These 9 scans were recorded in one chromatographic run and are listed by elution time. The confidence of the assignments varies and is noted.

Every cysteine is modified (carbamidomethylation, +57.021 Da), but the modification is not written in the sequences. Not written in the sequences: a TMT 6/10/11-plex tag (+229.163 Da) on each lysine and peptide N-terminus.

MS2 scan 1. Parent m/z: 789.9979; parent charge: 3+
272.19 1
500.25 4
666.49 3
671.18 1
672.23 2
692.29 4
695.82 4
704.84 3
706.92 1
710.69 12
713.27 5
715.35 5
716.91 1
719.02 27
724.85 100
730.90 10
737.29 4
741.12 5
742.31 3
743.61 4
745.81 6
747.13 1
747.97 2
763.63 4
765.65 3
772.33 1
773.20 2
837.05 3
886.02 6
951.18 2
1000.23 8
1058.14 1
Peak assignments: 272.19 y2 +PR, 715.35 y10^2+, 886.02 y13^2+ +PED, 666.49 y10-H3PO4^2+, 837.05 y13-H3PO4^2+, 500.25 b3-H3PO4, 1000.23 b14-H3PO4^2+
ID: NSS(+79.97)PEDRYEEQERS(+79.97)PR
Reliability: 0.70
Alternative assignments: NS(+79.97)SPEDRYEEQERS(+79.97)PR (0.15)
Too few site-determining ions to place the modification firmly.
Protein match: Pre-mRNA-splicing factor CWC22 homolog (CWC22, Q9HCG8) | Observed mass: 2366.972 Da

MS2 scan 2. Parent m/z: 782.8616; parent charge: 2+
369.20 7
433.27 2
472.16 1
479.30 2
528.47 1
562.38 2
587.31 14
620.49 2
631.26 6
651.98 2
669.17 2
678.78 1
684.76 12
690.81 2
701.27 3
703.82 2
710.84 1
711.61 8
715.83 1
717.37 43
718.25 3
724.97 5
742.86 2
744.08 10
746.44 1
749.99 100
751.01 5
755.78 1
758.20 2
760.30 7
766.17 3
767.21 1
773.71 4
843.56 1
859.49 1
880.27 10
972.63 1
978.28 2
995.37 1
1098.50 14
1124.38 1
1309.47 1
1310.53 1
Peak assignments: 369.20 y3 +PPR, 978.28 y9, 587.31 b3 +LED, 701.27 b4 +N, 766.17 y8-H3PO4, 880.27 y9-H3PO4, 995.37 y10-H3PO4, 1124.38 y11-H3PO4, 1098.50 b9-H3PO4, 773.71 precursor-H2O^2+
ID: LEDNPSSGS(+79.97)PPR
Reliability: 0.95
Matched intensity: 20% | Protein match: CTD small phosphatase-like protein 2 (CTDSPL2, Q05D32) | Observed mass: 1563.709 Da

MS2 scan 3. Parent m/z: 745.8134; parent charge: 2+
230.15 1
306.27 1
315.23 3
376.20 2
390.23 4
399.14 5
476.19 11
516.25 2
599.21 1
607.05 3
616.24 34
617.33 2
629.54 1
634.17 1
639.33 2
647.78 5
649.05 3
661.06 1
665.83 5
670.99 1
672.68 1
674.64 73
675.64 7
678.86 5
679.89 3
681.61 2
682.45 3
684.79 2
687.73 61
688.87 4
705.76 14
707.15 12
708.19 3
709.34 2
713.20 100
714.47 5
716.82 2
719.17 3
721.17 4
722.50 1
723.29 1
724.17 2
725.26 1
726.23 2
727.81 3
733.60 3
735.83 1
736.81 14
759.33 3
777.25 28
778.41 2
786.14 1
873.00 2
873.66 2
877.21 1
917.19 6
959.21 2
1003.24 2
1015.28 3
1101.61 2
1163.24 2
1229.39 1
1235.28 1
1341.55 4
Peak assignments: 390.23 y3 +QSR, 616.24 y5 +PE, 1015.28 y8 +MTS(+79.97), 476.19 b2 +MD, 607.05 b3 +M, 917.19 y8-H3PO4, 777.25 b5-H3PO4, 1003.24 b7-H3PO4, 736.81 precursor-H2O^2+, 617.33 y5 M+1, 778.41 b5-H3PO4 M+1
ID: MDMTS(+79.97)PEQSR
Reliability: 0.98
Matched intensity: 22% | Protein match: Chromosome alignment-maintaining phosphoprotein 1 (CHAMP1, Q96JM3) | Observed mass: 1489.612 Da

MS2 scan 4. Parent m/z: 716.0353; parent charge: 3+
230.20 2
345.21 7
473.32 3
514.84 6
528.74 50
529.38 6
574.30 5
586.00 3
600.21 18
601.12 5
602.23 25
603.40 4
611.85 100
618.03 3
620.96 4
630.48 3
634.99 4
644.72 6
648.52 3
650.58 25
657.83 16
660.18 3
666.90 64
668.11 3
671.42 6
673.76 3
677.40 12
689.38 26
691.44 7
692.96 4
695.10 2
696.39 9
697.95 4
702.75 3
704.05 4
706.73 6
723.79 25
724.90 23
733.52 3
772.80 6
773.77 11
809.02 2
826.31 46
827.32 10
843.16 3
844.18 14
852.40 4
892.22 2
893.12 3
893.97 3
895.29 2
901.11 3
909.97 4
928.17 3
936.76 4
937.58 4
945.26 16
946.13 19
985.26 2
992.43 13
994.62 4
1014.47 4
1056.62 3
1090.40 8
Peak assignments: 600.21 y6, 826.31 y8 +PE, 1090.40 y10 +PS(+79.97), 772.80 y12^2+ +PK, 345.21 b1 +D, 473.32 b2 +Q, 602.23 b3 +E, 1056.62 b5 +PK, 528.74 b5^2+, 992.43 y10-H3PO4, 852.40 y14-H3PO4^2+, 611.85 b7-H3PO4^2+, 809.02 b11-H3PO4^2+, 844.18 b12-H3PO4^2+, 574.30 a3, 773.77 b9^2+ or b10-H3PO4^2+, 601.12 y6 M+1, 603.40 b3 M+1, 827.32 y8 M+1
ID: DQEPKPS(+79.97)PEPAAVSR
Reliability: 0.99
Matched intensity: 48% | Protein match: Zinc finger protein 703 (ZNF703, Q9H7S9) | Observed mass: 2145.084 Da

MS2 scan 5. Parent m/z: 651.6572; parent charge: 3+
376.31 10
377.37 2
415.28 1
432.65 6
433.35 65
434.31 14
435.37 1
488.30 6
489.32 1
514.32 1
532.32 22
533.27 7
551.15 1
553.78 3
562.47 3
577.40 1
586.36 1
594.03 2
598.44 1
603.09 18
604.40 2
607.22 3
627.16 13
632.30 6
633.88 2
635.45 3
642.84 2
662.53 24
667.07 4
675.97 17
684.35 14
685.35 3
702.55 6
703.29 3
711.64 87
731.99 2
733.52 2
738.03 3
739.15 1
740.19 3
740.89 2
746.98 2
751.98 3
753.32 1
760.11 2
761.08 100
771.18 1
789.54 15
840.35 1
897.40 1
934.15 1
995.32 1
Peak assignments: 376.31 y1 +K, 433.35 y2 +G, 532.32 y3 +V, 635.45 y10^2+, 488.30 b2 +EE, 684.35 b4 +PV, 711.64 b11^2+, 761.08 b12^2+ +V, 789.54 b13^2+ +G, 562.47 b9-H3PO4^2+, 662.53 b11-H3PO4^2+, 751.98 b12-H2O^2+, 627.16 b10-H3PO4^2+ or y10-NH3^2+, 675.97 b10^2+ or y11-H2O^2+, 377.37 y1 M+1, 434.31 y2 M+1, 489.32 b2 M+1, 533.27 y3 M+1, 685.35 b4 M+1
ID: EEPVSS(+79.97)GPEEAVGK
Reliability: 0.80
Alternative assignments: EEPVS(+79.97)SGPEEAVGK (0.20)
Too few site-determining ions to place the modification firmly.
Protein match: Nucleolar protein 56 (NOP56, O00567) | Observed mass: 1951.950 Da

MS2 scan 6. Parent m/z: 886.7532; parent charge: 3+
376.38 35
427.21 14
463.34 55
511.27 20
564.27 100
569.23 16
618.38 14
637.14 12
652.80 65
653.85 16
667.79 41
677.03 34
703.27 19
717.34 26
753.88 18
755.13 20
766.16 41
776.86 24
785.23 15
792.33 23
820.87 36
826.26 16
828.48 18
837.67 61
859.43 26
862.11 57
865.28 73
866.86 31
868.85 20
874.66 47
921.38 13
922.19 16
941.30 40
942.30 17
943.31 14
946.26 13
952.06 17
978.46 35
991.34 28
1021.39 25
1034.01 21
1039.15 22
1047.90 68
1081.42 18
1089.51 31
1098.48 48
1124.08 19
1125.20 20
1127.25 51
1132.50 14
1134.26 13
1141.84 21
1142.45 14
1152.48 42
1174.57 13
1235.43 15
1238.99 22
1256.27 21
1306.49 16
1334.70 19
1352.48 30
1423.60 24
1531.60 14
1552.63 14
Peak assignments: 376.38 y1 +K, 463.34 y2 +S, 564.27 y3 +T, 792.33 y5 +DI, 921.38 y6 +E, 978.46 y7 +G, 1306.49 y10 +AEQ, 753.88 y12^2+ +TV, 1081.42 b7, 1152.48 b8 +A, 1352.48 b10 +TV, 677.03 b10^2+, 1423.60 b11 +A, 1552.63 b12 +E, 776.86 b12^2+, 991.34 b16^2+, 1047.90 b17^2+ +I, 1098.48 b18^2+ +T, 1141.84 b19^2+ +S, 569.23 b3-H2O, 785.23 b5-H3PO4, 865.28 b5-H2O, 667.79 b10-H2O^2+, 820.87 b14-H3PO4^2+, 1039.15 b17-H2O^2+, 703.27 y11^2+ or b11-H2O^2+, 1089.51 b18-H2O^2+ or y8-NH3, 1235.43 y9 or b9-H2O
ID: NNEES(+79.97)PTATVAEQGEDITSK
Reliability: 0.98
Matched intensity: 51% | Protein match: Peptidyl-prolyl cis-trans isomerase FKBP5 (FKBP5, Q13451) | Observed mass: 2657.238 Da

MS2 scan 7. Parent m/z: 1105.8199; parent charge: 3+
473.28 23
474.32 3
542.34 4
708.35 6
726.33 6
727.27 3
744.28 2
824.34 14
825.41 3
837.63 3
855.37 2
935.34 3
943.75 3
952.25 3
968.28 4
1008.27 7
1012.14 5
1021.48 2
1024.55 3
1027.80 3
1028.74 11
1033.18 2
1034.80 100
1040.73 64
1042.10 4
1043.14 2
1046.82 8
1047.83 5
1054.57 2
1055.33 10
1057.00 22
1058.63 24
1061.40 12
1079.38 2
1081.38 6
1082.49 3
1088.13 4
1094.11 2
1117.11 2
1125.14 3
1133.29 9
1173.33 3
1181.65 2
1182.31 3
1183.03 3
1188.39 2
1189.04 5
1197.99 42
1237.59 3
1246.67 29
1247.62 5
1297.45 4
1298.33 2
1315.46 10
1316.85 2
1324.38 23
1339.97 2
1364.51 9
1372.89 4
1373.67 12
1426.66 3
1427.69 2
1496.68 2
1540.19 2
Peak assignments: 473.28 y2 +PK, 824.34 y5 +PSS(+79.97), 1188.39 y17^2+, 1055.33 b8, 1297.45 b10 +LE, 1426.66 b11 +E, 1061.40 b16^2+, 1246.67 b19^2+ +ELE, 542.34 y3-H3PO4, 726.33 y5-H3PO4, 855.37 y6-H3PO4, 935.34 y6-H2O, 1315.46 y9-NH3, 1012.14 b16-H3PO4^2+, 1133.29 b18-H3PO4^2+, 1197.99 b19-H3PO4^2+, 1372.89 b22-H3PO4^2+, 474.32 y2 M+1, 825.41 y5 M+1, 1298.33 b10 M+1, 1427.69 b11 M+1
ID: TAHNSEADLEES(+79.97)FNEHELEPSS(+79.97)PK
Reliability: 0.90
Alternative assignments: TAHNSEADLEES(+79.97)FNEHELEPS(+79.97)SPK (0.05)
Too few site-determining ions to place the modification firmly.
Matched intensity: 34% | Protein match: PHD finger protein 6 (PHF6, Q8IWS0) | Observed mass: 3314.438 Da

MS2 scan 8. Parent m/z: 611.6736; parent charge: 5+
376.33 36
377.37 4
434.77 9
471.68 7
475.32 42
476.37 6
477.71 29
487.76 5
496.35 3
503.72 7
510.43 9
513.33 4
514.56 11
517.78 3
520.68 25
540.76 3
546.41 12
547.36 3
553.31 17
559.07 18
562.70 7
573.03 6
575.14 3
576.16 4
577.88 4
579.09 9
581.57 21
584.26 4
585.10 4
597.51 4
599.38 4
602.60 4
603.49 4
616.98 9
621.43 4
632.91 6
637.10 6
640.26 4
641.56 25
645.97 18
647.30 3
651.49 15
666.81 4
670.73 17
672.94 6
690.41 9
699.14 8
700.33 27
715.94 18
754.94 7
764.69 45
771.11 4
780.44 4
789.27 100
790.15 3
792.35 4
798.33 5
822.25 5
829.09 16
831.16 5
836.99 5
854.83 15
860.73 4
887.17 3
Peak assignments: 376.33 y1 +K, 475.32 y2 +V, 546.41 y3 +A, 597.51 b3 +NRP, 700.33 b9^2+, 764.69 b10^2+ +E, 690.41 y10-H2O^2+, 651.49 b9-H3PO4^2+, 715.94 b10-H3PO4^2+, 780.44 b11-H3PO4^2+, 377.37 y1 M+1, 476.37 y2 M+1, 547.36 y3 M+1
ID: NRPDYVS(+79.97)EEEEDDEDFETAVK
Reliability: 0.95
Matched intensity: 30% | Protein match: E3 SUMO-protein ligase RanBP2 (RANBP2, P49792) | Observed mass: 3053.332 Da

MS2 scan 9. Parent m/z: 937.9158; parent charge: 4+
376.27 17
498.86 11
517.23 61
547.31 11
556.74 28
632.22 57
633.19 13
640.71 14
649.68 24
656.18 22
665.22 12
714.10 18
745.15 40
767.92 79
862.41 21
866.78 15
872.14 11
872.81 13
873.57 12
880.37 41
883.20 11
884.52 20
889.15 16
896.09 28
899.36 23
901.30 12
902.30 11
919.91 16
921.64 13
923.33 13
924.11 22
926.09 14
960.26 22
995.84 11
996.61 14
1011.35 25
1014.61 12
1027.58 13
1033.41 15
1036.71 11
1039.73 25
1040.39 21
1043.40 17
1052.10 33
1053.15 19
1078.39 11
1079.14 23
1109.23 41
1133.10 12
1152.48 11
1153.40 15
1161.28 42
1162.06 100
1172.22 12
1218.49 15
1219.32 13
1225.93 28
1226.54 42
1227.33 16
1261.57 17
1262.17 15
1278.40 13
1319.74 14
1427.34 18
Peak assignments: 517.23 y5, 632.22 y6 +D, 745.15 y7 +L, 960.26 y9 +SQ, 880.37 y16^2+, 1133.10 y20^2+, 1161.28 y21^2+ +G, 1226.54 y22^2+ +E, 1261.57 y23^2+ +A, 896.09 b6, 1011.35 b7 +D, 995.84 b16^2+, 1052.10 b17^2+ +L, 1109.23 b18^2+ +L, 1043.40 b17-H2O^2+, 1427.34 b11 or y26^2+, 633.19 y6 M+1
ID: S(+79.97)PSSDLDTDAEGDDFELLDQSELSQLDPASSR
Reliability: 0.45
Alternative assignments: SPS(+79.97)SDLDTDAEGDDFELLDQSELSQLDPASSR (0.20); SPSS(+79.97)DLDTDAEGDDFELLDQSELSQLDPASSR (0.20)
Too few site-determining ions to place the modification firmly.
Protein match: Reticulophagy regulator 3 (RETREG3, Q86VR2) | Observed mass: 3747.634 Da

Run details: The material is from Homo sapiens. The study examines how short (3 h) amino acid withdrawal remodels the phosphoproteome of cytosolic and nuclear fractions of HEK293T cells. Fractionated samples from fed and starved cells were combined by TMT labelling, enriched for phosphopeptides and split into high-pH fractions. Conditions of this sample: strain: HEK293T; material: cells; extract: phosphopeptide enrichment (Fe-NTA); fraction: 2. Cleaved with trypsin. The measurements used Orbitrap Fusion Lumos as the mass spectrometer and CID for fragmentation. Low-resolution MS/MS; allow 0.5 m/z on fragment masses.